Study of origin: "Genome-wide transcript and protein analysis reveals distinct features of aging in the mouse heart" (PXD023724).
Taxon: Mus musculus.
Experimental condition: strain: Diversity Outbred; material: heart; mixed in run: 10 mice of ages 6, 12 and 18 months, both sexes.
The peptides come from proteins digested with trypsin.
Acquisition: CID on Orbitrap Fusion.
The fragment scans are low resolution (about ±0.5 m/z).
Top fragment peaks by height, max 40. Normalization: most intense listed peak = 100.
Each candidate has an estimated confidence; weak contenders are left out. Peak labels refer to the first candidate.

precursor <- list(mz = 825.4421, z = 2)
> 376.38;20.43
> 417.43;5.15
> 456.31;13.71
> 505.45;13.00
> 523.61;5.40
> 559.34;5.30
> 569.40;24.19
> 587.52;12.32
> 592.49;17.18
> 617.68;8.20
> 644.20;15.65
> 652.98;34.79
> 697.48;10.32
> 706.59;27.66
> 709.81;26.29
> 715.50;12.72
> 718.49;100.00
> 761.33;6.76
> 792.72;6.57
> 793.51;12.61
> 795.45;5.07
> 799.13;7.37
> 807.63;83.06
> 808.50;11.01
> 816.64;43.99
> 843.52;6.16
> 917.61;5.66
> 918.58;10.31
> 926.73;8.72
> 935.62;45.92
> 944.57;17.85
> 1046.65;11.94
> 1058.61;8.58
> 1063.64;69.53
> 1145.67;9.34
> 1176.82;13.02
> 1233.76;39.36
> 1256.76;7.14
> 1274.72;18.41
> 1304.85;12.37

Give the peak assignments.
y1 +K[+229.1629] 376.38; y2 +E 505.45; y3 +S 592.49; y4 +N 706.59; y5 +T 807.63; y6 +Q 935.62; y7 +Q 1063.64; y8 +L 1176.82; y9 +G 1233.76; y9++ 617.68; y10 +A 1304.85; y10++ 652.98; y11++ +M 718.49; b4 417.43; b6 +GL 587.52; b7 +Q 715.50; b8 +Q 843.52; b9 +T 944.57; b10 +N 1058.61; b11 +S 1145.67; b12 +E 1274.72; y6-H2O 917.61; y6-NH3 918.58; y7-NH3 1046.65; y7-H2O++ 523.61; y10-H2O++ 644.20; b5-H2O 456.31; b6-H2O 569.40; b7-H2O 697.48; b12-H2O 1256.76; p-H2O++ 816.64; y5 13C 808.50

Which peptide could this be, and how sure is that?
TIMAGLQQTNSEK[+229.1629] (confident)

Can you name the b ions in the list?
b4, b6, b7, b8, b9, b10, b11 and b12.

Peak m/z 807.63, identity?
The peak at m/z 807.63 is assigned to y5, which represents the last 5 residues (TNSEK), charge 1+.

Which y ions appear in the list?
y1, y2, y3, y4, y5, y6, y7, y8, y9, y10 and y11.

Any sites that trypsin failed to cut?
None were missed.